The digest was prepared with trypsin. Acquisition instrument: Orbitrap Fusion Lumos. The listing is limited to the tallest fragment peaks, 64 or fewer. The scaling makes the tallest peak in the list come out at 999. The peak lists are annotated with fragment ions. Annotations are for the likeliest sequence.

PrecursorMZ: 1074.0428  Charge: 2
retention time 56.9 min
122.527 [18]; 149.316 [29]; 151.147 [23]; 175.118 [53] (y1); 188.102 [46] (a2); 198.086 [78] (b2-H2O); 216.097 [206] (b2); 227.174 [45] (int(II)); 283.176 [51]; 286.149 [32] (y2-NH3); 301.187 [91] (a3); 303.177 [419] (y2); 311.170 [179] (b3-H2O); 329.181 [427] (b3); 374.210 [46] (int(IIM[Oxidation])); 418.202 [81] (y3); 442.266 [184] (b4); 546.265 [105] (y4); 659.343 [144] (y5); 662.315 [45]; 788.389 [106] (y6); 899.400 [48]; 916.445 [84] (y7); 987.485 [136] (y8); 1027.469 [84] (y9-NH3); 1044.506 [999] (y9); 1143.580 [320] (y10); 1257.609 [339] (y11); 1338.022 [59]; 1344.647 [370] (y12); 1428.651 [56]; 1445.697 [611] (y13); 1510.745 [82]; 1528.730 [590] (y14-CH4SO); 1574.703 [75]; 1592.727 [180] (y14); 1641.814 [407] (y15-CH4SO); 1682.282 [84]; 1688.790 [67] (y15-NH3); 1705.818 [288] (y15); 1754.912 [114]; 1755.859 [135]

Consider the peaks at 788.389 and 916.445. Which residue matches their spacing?
Taking the difference yields 128.056, in agreement with glutamine (Q), residue mass 128.059.

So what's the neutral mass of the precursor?
Evaluating 2 × (m/z − 1.00728) gives 2146.071 Da.

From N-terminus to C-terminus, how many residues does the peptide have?
The peptide has 19 residues.

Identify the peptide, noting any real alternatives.
* NTIIIM[Oxidation]TSNVGAQELQDQR | 0.99